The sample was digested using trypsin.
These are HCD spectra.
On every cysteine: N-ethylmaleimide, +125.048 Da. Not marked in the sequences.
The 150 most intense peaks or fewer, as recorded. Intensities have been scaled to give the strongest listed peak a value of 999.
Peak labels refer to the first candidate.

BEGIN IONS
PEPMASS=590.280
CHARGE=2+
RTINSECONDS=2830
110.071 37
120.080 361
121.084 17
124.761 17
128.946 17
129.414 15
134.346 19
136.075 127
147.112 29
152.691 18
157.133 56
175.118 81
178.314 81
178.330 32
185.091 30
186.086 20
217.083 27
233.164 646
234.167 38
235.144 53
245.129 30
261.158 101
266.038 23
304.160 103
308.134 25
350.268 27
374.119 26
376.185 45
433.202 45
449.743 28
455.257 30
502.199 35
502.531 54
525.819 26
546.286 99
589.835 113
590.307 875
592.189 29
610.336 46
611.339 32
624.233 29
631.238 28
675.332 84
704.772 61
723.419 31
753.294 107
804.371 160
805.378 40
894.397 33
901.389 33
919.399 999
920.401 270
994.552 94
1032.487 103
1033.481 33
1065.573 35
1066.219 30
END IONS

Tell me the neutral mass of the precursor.
1178.545 Da, i.e. (m/z − 1.00728) × 2.

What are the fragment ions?
175.118 = y1 +R; 304.160 = y2 +E; 433.202 = y3 +E; 546.286 = y4 +L; 675.332 = y5 +E; 804.371 = y6 +E; 919.399 = y7 +D; 1032.487 = y8 +I; 261.158 = b2 +FI; 376.185 = b3 +D; 901.389 = y7-H2O; 233.164 = a2; 374.119 = internal DEE; 120.080 = F immonium; 121.084 = F immonium+i; 234.167 = a2+i; 805.378 = y6+i; 920.401 = y7+i

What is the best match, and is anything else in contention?
FIDEELEER [0.99]

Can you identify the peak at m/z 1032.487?
The ion observed at m/z 1032.487 is y8. It represents the last 8 residues (IDEELEER), charge 1+.

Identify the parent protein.
P-loop containing nucleoside triphosphate hydrolase protein (FGENESH: predicted gene_9.292, A0A0K3CKU9, Rhodotorula toruloides), residues 530 to 538.

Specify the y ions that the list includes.
y1, y2, y3, y4, y5, y6, y7 and y8.